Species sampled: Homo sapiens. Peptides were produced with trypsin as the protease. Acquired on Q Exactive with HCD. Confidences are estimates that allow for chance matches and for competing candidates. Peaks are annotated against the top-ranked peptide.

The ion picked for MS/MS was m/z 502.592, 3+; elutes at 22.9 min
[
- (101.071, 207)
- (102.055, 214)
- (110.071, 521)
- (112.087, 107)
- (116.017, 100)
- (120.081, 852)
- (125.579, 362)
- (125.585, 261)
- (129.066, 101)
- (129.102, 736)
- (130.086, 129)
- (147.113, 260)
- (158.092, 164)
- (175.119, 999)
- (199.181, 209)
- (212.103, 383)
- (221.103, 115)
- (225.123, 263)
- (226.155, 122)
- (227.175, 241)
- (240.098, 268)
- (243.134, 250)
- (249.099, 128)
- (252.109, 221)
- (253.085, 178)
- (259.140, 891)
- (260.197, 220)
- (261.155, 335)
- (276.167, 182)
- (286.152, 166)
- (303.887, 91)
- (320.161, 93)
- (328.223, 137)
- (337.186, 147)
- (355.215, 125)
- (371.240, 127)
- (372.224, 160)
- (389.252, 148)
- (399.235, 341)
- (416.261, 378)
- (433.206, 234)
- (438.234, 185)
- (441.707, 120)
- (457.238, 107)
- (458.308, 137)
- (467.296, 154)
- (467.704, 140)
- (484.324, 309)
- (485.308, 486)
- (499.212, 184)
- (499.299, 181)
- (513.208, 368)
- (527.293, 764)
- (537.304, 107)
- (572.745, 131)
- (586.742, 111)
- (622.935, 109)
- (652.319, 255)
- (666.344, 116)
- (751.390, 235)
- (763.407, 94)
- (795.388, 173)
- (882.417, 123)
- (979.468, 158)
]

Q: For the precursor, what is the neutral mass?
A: Take the m/z, subtract 1.00728, multiply what remains by 3, and you get 1504.754 Da.

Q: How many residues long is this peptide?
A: The peptide has 12 residues.

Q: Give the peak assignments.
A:
* 147.11 = y1
* 337.19 = y2
* 438.23 = y3
* 537.30 = y4
* 666.34 = y5
* 795.39 = y6
* 882.42 = y7
* 979.47 = y8
* 286.15 = b2
* 399.24 = b3
* 527.29 = b4
* 129.10 = y1-H2O
* 130.09 = y1-NH3
* 320.16 = y2-NH3
* 433.21 = y7-NH3²⁺
* 371.24 = a3
* 499.30 = a4
* 101.07 = Imm-Q
* 102.06 = Imm-E
* 112.09 = Imm-R-NH3

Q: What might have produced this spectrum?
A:
* RELQPSEEVTW(kyn)K | highly likely, 90%

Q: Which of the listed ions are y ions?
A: y1, y2, y3, y4, y5, y6, y7 and y8.

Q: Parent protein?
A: NADH dehydrogenase [ubiquinone] 1 beta subcomplex subunit 1 (NDUFB1, O75438), residues 47 to 58.